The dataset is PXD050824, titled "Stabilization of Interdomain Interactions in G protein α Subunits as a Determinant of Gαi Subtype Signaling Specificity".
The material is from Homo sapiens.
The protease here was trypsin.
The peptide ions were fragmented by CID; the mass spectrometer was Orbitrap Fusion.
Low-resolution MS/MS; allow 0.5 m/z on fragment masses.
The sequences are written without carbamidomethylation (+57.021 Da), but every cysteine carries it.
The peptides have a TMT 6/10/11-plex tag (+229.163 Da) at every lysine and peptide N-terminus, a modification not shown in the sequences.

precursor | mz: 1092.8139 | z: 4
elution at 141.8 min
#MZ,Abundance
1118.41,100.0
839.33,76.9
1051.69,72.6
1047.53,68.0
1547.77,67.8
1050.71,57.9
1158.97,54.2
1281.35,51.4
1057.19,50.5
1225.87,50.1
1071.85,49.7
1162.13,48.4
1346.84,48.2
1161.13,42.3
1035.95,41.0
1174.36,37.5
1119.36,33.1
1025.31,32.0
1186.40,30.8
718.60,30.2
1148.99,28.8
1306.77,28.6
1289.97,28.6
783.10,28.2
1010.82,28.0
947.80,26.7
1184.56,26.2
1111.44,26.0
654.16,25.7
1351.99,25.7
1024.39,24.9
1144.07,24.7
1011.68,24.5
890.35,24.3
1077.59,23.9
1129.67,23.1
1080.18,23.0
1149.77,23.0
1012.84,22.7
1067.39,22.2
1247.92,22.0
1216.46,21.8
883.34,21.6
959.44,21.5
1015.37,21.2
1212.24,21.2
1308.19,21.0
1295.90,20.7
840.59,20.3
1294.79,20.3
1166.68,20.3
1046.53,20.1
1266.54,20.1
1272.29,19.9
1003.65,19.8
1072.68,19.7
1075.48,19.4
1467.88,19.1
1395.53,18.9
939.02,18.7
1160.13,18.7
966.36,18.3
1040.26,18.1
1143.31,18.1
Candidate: SEEM[Oxidation]Q[Deamidated]TVQQEQLLQETQALQQSFLSEKDSLLQR
Posterior probability: 0.10
Close rivals: SEEM[Oxidation]QTVQQ[Deamidated]EQLLQETQALQQSFLSEKDSLLQR 0.10; SEEM[Oxidation]QTVQQEQLLQ[Deamidated]ETQALQQSFLSEKDSLLQR 0.10; SEEM[Oxidation]QTVQ[Deamidated]QEQLLQETQALQQSFLSEKDSLLQR 0.10
Neutral mass: 4367.226 Da
Fragment matches for the leading candidate: y16 2+ (1046.53) | y18 2+ +TQ (1161.13) | y19 2+ +E (1225.87) | y20 2+ +Q (1289.97) | b16 2+ (1075.48) | b18 2+ +QA (1174.36) | y11 2+ or b11 2+ (783.10)